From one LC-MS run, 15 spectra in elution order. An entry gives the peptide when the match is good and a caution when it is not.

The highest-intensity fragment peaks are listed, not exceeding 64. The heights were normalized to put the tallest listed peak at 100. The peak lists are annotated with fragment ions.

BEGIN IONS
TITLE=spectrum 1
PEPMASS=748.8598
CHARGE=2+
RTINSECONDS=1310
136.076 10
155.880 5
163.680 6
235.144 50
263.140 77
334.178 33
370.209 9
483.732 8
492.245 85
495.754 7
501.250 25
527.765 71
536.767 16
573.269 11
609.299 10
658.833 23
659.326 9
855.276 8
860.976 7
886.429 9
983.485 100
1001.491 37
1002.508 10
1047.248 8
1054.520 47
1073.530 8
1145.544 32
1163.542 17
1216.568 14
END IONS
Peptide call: no reliable match

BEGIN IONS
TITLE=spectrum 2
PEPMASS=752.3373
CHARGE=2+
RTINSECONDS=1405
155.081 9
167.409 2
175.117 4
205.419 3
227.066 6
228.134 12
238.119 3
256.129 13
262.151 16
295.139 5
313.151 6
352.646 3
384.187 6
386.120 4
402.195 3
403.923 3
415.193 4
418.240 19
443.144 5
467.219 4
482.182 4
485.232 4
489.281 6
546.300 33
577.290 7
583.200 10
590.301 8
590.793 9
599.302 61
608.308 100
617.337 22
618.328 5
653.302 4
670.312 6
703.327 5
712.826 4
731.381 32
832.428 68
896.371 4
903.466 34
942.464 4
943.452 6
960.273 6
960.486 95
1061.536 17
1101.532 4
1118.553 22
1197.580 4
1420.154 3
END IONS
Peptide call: none found

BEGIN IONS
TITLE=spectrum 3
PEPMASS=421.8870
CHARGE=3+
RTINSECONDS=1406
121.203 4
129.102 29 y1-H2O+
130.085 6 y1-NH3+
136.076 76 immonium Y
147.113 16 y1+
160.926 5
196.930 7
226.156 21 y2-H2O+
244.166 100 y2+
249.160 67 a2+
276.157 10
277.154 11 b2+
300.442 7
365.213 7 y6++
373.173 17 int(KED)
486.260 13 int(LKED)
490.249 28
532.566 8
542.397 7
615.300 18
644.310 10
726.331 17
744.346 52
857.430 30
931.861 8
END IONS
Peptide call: YIEELKEDPK (prob. 85%)
Formula: C57H90N12O20
Mass error: -0.2 ppm
Matched intensity: 63%
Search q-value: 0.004
Source protein: Anthranilate synthase component 1 (trpE, A0A0D8FUL2)

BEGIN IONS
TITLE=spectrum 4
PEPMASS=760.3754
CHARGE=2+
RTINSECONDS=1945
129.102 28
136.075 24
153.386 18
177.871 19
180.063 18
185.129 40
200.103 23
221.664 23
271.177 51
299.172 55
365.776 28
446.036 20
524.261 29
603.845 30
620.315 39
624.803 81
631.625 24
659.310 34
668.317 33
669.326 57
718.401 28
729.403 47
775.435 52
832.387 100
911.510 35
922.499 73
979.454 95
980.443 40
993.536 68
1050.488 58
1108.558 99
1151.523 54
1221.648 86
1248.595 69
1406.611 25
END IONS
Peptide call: no reliable match

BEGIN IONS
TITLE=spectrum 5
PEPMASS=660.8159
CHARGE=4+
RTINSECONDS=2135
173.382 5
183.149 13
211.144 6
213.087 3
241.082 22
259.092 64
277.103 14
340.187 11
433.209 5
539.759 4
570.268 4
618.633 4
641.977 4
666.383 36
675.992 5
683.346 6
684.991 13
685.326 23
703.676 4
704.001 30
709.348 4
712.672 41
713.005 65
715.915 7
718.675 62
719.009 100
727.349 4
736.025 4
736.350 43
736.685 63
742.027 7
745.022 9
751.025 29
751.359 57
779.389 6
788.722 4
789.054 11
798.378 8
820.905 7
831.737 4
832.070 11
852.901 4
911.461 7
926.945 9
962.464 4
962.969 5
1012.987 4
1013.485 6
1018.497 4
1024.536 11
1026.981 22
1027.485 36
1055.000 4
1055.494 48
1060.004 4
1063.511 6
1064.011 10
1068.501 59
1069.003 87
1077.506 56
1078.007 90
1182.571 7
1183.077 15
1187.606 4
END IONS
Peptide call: no peptide assigned

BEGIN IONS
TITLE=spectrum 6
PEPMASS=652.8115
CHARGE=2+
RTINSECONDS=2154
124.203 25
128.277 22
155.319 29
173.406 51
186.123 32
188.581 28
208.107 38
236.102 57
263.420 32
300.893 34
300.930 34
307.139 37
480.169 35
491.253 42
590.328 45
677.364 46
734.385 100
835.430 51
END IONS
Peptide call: no peptide assigned

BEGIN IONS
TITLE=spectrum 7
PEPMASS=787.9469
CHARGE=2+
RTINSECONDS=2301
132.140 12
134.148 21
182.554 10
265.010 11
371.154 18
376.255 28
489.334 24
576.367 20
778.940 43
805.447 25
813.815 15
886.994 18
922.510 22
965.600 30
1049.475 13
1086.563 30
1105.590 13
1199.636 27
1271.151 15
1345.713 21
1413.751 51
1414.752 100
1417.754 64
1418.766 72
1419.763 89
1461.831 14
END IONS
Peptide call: unassigned

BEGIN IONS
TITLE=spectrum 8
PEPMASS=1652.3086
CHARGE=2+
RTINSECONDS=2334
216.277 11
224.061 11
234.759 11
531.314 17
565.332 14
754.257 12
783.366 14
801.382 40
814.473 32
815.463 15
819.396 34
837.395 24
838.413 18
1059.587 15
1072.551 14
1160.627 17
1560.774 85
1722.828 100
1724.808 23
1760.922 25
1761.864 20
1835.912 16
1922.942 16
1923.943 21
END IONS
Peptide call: unknown

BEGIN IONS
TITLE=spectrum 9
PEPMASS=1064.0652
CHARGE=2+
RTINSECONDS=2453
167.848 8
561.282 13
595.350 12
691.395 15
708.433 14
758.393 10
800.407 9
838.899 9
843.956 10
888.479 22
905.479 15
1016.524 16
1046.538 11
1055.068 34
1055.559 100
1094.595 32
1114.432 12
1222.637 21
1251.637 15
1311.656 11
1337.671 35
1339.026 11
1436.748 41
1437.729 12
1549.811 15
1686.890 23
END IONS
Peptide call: unidentified

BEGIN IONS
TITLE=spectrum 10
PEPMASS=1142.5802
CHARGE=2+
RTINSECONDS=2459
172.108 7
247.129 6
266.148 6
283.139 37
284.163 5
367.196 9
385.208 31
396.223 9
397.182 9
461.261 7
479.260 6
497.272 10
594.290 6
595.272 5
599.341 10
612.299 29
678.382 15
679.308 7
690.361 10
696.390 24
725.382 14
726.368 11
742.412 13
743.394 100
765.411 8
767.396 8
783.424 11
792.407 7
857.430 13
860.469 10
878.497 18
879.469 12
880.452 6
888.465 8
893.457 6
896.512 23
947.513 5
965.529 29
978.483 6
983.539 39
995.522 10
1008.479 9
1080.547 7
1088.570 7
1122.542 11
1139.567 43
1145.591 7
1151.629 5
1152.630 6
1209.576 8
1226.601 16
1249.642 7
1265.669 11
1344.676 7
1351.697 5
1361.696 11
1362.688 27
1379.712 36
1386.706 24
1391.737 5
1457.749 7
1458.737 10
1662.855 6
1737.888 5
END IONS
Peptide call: no peptide assigned

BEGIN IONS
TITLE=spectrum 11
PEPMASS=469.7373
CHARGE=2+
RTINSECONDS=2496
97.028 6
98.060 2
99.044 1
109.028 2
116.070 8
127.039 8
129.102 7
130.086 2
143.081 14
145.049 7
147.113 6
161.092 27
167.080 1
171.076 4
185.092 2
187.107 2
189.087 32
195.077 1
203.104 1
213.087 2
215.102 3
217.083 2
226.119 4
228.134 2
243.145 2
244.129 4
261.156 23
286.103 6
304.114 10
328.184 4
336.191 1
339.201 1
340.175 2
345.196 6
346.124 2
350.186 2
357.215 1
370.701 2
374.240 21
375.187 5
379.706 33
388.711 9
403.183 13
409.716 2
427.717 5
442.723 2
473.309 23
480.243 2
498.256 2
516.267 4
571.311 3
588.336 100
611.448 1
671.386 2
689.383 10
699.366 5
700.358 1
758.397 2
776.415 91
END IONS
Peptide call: no peptide assigned

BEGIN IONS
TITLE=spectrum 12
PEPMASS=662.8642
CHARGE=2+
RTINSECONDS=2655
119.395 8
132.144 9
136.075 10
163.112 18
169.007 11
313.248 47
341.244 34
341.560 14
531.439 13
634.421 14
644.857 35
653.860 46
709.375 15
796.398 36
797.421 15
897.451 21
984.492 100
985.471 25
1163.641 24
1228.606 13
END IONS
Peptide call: unassigned

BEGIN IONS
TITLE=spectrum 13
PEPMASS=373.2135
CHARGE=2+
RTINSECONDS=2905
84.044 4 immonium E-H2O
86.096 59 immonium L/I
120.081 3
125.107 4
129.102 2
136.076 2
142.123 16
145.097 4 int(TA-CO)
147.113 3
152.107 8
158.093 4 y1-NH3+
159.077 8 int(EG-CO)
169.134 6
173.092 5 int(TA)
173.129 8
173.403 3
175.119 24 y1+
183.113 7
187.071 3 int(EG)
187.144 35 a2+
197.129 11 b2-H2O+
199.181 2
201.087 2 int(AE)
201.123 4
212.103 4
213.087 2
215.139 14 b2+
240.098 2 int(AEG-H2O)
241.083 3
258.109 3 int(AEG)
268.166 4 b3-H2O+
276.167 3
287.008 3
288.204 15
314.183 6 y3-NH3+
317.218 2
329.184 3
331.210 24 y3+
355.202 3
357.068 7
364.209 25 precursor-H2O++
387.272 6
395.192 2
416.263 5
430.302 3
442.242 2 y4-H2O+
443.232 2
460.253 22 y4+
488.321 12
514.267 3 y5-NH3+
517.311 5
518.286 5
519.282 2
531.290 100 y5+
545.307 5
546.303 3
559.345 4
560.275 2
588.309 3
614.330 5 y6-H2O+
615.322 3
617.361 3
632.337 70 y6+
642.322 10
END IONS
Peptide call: LTAEGVR (prob. 90%)
Formula: C31H56N10O11
Mass error: -0.7 ppm
Matched intensity: 70%
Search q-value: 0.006
Source protein: Leucine-specific-binding protein (livK, A0A0D8FQH3)

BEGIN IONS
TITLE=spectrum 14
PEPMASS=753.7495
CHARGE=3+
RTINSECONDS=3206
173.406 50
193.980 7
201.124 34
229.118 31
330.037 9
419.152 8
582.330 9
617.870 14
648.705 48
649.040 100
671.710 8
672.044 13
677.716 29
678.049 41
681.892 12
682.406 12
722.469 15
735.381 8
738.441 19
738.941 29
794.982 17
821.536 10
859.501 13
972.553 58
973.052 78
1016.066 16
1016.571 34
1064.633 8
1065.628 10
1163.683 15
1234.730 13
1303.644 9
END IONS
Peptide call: unassigned

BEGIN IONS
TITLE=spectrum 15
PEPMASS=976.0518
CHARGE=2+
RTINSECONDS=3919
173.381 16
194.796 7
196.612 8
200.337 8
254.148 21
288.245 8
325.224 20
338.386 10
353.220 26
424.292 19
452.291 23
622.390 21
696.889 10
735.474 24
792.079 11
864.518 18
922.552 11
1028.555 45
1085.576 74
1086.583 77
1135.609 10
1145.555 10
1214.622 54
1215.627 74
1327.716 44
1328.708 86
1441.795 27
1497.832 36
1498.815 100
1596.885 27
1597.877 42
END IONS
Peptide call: unidentified
Some peaks fit a peptide that may have been co-isolated: GPVVVGIIEGPAQVVEMVR, charge 2, m/z 975.05; its peaks: b3+ (254.148); b4+ (353.220); b7+ (622.390); b8+ (735.474); b9+ (864.518); y9+ (1028.555); y10+ (1085.576); y11+ (1214.622); y15+ (1596.885)

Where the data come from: The specimen is from Ferrimicrobium acidiphilum DSM 19497. The sample: strain: DSM 19497; material: cells. Protein cleavage by trypsin. Measured on Orbitrap Fusion (HCD).